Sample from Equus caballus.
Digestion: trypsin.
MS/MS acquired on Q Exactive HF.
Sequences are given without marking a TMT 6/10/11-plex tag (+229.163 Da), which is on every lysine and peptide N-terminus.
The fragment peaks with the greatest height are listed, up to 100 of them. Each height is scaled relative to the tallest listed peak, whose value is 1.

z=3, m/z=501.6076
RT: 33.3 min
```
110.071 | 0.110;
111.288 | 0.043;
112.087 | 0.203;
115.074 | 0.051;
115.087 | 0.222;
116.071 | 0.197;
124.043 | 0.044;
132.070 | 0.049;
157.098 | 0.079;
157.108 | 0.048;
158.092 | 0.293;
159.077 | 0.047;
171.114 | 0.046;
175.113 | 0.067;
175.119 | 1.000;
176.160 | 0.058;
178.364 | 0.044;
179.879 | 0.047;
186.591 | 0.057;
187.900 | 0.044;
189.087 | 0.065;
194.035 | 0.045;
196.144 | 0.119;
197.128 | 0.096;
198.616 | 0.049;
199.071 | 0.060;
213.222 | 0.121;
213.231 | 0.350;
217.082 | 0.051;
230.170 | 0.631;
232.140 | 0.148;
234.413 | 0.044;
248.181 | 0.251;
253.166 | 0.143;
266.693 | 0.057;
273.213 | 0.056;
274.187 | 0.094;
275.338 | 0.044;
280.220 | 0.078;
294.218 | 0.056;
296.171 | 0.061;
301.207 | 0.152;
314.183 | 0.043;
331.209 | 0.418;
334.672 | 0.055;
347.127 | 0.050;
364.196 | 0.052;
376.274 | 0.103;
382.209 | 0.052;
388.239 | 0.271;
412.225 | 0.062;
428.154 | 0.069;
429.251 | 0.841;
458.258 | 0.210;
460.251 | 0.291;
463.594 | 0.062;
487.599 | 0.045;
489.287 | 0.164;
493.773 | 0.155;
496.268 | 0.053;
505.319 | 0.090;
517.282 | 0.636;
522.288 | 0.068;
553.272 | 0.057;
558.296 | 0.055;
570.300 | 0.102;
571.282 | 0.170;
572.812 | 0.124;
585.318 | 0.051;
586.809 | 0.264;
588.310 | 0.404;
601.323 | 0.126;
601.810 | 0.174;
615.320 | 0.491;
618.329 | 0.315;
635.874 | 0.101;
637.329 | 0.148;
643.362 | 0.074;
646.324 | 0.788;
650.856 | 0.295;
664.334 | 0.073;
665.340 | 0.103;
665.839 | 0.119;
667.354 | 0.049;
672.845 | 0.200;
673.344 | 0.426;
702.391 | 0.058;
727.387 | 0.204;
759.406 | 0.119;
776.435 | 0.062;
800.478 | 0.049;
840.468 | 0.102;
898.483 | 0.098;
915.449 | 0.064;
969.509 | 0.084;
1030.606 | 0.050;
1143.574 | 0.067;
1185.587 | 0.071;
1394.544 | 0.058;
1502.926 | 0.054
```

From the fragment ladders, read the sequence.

In neutral form, the 3+ precursor at m/z 501.6076 has a mass of 1501.801 Da.

Here is the y series, read from the C-terminus and starting from water plus a proton (19.018):
y1 175.119: +156.101 = R
y2 274.187: +99.068 = V
y3 331.209: +57.022 = G
y4 460.251: +129.042 = E
y5 588.310: +128.059 = Q
Spacing between the final y ion and MH+: 914.50 = residues left unassigned

Take a proton (1.007) as the start and read the b series from the N-terminus:
b1 301.207: +300.200 = A with the terminal +229.16
b2 388.239: +87.032 = S
b3 517.282: +129.043 = E
b4 646.324: +129.042 = E
b5 759.406: +113.082 = L/I

b 759.406 plus y 588.310 differs from the neutral mass plus two protons by 156.10 = R

The peptide matched here is ASEELRQEGVR; its mass is calculated as 1501.805 Da. Caveat: nothing in these steps tells L from I.

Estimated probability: 99%
Peak assignments: 112.087 (immonium R-NH3) | 157.098 (int(GV)) | 157.108 (y1-H2O) | 158.092 (y1-NH3) | 175.119 (y1) | 189.087 (int(SE-CO)) | 199.071 (int(SE-H2O)) | 217.082 (int(SE)) | 230.170 (whole tag) | 273.213 (a1) | 274.187 (y2) | 301.207 (b1) | 314.183 (y3-NH3) | 331.209 (y3) | 364.196 (y6-NH3++) | 388.239 (b2) | 429.251 (y7++) | 458.258 (b6++) | 460.251 (y4) | 489.287 (a3) | 493.773 (y8++) | 517.282 (b3) | 522.288 (b7++) | 558.296 (y9++) | 570.300 (y5-H2O) | 571.282 (y5-NH3) | 586.809 (b8++) | 588.310 (y5) | 601.810 (y10++) | 615.320 (b9++) | 618.329 (a4) | 646.324 (b4) | 727.387 (y6-NH3) | 759.406 (b5) | 840.468 (y7-NH3) | 898.483 (b6-NH3) | 969.509 (y8-NH3) | 1185.587 (y10-NH3)